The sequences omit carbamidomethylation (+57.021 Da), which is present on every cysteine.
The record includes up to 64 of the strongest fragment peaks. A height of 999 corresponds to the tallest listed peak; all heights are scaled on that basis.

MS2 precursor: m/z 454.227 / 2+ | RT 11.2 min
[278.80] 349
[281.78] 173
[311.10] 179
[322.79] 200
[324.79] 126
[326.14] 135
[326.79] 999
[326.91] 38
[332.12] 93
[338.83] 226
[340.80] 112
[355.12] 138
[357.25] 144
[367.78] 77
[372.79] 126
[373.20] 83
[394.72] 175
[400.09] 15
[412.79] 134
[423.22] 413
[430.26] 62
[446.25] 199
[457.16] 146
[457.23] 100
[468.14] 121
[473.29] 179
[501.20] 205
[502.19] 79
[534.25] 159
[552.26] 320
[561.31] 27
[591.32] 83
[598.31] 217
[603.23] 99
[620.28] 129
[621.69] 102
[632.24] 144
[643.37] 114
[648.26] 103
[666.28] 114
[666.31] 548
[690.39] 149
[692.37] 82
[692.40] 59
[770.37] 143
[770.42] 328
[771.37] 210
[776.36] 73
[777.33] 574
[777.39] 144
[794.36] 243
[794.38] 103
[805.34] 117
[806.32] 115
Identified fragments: 423.22 is y3 | 534.25 is y4-H2O | 552.26 is y4 | 666.31 is y5 | 776.36 is y6-H2O | 777.33 is y6-NH3 | 794.36 is y6
Proposed peptide: IQNEFEK
Probability: 0.95
Monoisotopic mass: 906.4447 Da
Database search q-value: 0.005
Protein: Splicing factor 3a subunit 3 (SF3A3, Q3SWY7)
Protein positions: 213-219
Species: Bos taurus
Order taken from the database: F5-K7

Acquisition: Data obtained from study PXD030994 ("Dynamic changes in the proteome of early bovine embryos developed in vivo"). Species of origin: Bos taurus. Sample details: strain: Holstein (donor dams); material: pooled embryos; setting: developed in vivo; time: blastocyst. The digestion used trypsin. Instrument | timsTOF Pro.